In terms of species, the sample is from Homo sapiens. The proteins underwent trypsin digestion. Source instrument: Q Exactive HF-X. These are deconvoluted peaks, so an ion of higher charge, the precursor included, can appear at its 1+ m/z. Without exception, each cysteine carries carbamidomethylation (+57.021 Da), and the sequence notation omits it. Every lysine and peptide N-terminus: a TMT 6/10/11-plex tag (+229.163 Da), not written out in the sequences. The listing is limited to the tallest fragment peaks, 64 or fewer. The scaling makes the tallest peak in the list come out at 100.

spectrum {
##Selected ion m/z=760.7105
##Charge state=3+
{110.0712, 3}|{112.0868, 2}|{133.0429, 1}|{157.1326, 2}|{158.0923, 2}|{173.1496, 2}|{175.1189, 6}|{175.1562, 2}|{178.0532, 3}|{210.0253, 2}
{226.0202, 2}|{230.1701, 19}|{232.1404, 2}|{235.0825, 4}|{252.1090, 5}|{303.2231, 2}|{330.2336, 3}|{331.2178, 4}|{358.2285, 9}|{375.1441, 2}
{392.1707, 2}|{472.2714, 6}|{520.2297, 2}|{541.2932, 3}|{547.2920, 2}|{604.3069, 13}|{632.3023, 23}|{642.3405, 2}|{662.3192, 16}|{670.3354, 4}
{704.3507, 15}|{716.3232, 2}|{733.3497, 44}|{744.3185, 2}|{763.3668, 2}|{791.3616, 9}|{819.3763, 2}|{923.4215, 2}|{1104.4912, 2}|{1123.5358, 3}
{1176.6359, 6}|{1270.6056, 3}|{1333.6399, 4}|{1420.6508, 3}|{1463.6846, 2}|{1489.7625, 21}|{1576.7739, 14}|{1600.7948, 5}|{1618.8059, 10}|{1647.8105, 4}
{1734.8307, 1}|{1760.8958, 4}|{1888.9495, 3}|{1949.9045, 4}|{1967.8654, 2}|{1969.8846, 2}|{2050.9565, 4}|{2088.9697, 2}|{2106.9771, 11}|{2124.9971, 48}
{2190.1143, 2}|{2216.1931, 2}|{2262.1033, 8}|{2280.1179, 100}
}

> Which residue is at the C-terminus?
Arginine (R)

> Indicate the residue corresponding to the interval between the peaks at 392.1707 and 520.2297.
It works out to 128.0590, which fits glutamine (Q) (residue mass 128.0586).

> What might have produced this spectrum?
{"TSEDEPSEKDALQCGR": "firm, 99%"}

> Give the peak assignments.
m/z 175.12: y_1
m/z 232.14: y_2
m/z 392.17: y_3
m/z 520.23: y_4
m/z 704.35: y_6
m/z 819.38: y_7
m/z 1176.64: y_8
m/z 1489.76: y_11
m/z 1618.81: y_12
m/z 1949.90: y_15
m/z 331.22: b_1
m/z 547.29: b_3
m/z 662.32: b_4
m/z 791.36: b_5
m/z 1104.49: b_8
m/z 1576.77: b_10
m/z 1647.81: b_11
m/z 1760.90: b_12
m/z 1888.95: b_13
m/z 158.09: y_1-NH3
m/z 375.14: y_3-NH3
m/z 1600.79: y_12-H2O
m/z 923.42: y_14-NH3++
m/z 2088.97: b_15-NH3
m/z 303.22: a_1
m/z 763.37: a_5
m/z 2280.12: prec
m/z 112.09: imm. R-NH3
m/z 133.04: imm. C(cam)
m/z 230.17: tag ion